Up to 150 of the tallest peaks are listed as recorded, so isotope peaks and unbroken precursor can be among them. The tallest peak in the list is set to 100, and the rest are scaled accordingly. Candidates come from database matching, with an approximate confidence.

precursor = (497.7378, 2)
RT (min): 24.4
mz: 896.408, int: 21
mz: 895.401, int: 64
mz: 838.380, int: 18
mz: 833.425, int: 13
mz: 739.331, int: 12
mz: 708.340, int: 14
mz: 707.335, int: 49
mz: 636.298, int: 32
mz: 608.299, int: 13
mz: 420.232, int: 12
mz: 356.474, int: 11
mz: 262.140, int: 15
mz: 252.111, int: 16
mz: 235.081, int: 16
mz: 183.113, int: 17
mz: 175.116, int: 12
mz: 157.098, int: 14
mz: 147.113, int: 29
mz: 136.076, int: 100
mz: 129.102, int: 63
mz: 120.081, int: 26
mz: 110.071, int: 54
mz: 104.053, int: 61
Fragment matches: y1 +K 147.113 | y3 +C(pam)V 420.232 | y5 +SE 636.298 | y6 +A 707.335 | y7 +M 838.380 | y8 +G 895.401 | b2 +VG 157.098 | a2 129.102 | immonium M 104.053 | y6 M+1 708.340 | y8 M+1 896.408
Ranking:
1. VGMASEC(pam)VK - 75%
Neutral mass: 993.461 Da

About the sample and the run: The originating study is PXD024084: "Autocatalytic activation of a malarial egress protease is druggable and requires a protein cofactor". Source species: Plasmodium falciparum 3D7. Conditions of this sample: material: schizonts (in human erythrocytes); extract: anti-HA immunoprecipitate, SDS-PAGE gel band; fraction: gel band D. For digestion, trypsin was used. The fragmentation method was HCD, and the measurements were made on Orbitrap Fusion Lumos.